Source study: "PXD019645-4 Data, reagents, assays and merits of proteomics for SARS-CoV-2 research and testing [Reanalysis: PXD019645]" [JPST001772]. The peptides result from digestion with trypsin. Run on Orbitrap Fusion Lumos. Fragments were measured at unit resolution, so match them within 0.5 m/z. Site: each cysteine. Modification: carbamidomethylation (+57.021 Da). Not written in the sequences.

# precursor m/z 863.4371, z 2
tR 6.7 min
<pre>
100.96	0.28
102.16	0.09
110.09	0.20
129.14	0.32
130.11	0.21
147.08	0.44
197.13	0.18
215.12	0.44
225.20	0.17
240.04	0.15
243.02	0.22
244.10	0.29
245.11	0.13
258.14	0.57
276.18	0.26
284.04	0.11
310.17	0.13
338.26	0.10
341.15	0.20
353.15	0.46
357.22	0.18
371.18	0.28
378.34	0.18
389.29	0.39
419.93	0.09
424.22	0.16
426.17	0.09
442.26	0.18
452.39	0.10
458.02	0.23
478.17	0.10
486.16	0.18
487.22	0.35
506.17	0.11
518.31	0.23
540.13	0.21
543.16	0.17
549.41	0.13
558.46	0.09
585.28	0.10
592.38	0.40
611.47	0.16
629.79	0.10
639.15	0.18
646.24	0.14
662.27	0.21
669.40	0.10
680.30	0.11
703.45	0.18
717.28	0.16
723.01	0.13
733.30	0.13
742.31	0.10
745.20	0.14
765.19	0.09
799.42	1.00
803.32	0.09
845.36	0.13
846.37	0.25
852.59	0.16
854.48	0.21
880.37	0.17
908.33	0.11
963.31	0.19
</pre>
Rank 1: ELQATHAETVQELEK - 99%
PTMs: none
Mass error: +0.9 ppm
Intensity explained: 45%
Bond coverage: 11 of 14
Precursor neutral mass: 1724.860 Da
Residues the ladder does not order: E1-L2, A7-E8, T9-V10
Labelled peaks:
- 110.09: imm. H
- 129.14: y1-H2O
- 147.08: y1
- 215.12: a2
- 225.20: b2-H2O
- 243.02: b2
- 258.14: y2-H2O
- 276.18: y2
- 353.15: b3-H2O
- 371.18: b3
- 389.29: y3
- 424.22: b4-H2O
- 442.26: b4
- 518.31: y4
- 543.16: b5
- 592.38: y10^2+
- 646.24: y5
- 662.27: b6-H2O
- 680.30: b6
- 846.37: y7
- 854.48: parent-H2O^2+
- 880.37: b8